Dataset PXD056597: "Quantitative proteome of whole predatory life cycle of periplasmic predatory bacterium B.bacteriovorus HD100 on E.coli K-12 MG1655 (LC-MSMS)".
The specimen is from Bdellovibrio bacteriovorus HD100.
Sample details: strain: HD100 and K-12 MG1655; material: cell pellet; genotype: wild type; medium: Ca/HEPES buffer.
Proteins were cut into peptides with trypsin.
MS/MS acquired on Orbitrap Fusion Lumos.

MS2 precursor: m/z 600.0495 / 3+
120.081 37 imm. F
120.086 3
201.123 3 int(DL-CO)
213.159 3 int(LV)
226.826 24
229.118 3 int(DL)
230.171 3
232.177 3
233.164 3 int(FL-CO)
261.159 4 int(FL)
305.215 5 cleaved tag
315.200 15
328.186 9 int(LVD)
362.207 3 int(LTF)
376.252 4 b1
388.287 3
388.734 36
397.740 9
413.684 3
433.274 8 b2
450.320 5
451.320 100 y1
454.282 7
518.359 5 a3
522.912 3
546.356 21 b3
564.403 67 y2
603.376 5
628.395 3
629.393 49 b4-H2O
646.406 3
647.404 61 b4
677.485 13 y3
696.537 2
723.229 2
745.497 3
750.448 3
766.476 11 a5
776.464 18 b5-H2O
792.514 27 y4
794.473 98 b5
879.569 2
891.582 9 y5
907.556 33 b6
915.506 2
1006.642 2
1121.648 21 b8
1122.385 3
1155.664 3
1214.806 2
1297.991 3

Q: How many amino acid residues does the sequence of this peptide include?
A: It contains 11 residues.

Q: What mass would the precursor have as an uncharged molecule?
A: 1797.127 Da, obtained as 3 × (m/z − 1.00728).

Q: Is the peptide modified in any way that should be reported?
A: Yes; a TMTpro tag on the N-terminus and a TMTpro tag on K11.

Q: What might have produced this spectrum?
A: [TMTpro]-AGLTFLVDLIK[TMTpro] - 99%

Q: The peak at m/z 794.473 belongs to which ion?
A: m/z: 794.473 | Ion: b5 | Description: the first 5 residues (AGLTF), charge 1+

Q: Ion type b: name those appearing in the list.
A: b1, b2, b3, b4, b5, b6 and b8.